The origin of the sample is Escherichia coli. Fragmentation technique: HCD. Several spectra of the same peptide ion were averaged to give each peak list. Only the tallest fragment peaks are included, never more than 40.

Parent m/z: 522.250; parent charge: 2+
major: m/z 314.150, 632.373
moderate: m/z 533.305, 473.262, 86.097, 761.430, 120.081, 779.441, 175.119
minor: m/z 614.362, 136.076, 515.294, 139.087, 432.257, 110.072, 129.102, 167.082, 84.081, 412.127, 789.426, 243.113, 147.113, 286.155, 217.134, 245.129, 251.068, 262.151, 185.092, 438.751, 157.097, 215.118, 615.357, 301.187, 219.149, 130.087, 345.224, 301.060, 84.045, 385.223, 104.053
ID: S[Phospho]PFVTSGIR
Match probability: 0.99
PTMs: phosphorylation on S1; Calculated monoisotopic mass: 1042.4849 Da; Taxon: Escherichia coli; Order not shown by the fragments: G7-I8
Annotation: imm. L/I (86.097) | imm. F (120.081) | b2-98 (167.082) | y1 (175.119) | internal PF-28 (217.134) | internal PF (245.129) | b3-98 (314.150) | y3 (345.224) | b3 (412.127) | y4 (432.257) | y8^2 (438.751) | precursor-98^2 (473.262) | y5-18 (515.294) | y5 (533.305) | y6-18 (614.362) | y6-18 M+1 (615.357) | y6 (632.373) | y7-18 (761.430) | y7 (779.441)